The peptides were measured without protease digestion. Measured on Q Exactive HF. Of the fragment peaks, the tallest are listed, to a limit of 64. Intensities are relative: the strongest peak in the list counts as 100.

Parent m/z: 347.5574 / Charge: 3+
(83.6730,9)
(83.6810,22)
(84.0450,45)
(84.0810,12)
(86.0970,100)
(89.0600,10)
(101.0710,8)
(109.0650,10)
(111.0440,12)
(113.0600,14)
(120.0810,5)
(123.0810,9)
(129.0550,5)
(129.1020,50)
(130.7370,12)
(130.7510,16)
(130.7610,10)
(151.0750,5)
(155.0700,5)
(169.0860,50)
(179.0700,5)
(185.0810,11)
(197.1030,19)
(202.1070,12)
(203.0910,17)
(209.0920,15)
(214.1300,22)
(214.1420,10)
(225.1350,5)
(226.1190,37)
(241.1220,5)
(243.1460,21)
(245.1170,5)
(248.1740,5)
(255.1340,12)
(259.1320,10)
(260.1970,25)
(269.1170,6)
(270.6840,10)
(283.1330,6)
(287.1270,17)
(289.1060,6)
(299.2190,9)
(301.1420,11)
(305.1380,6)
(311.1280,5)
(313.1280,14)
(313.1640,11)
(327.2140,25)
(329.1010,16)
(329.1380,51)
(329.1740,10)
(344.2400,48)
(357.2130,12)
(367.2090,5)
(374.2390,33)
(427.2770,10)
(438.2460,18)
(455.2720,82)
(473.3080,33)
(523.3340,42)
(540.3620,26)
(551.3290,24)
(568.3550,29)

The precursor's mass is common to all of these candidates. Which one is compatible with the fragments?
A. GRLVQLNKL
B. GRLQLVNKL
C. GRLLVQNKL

B

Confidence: high, 99%
Assignments: 86.10 -> imm(L/I), 455.27 -> b4, 84.05 -> imm(Q-NH3), 374.24 -> y3, 473.31 -> y4, 568.36 -> b5, 540.36 -> a5, 327.21 -> b3, 260.20 -> y2, 551.33 -> b5-NH3, 214.13 -> b2, 197.10 -> b2-NH3, 438.25 -> b4-NH3, 84.08 -> imm(K-NH3), 357.21 -> y3-NH3, 427.28 -> a4, 299.22 -> a3, 101.07 -> imm(Q)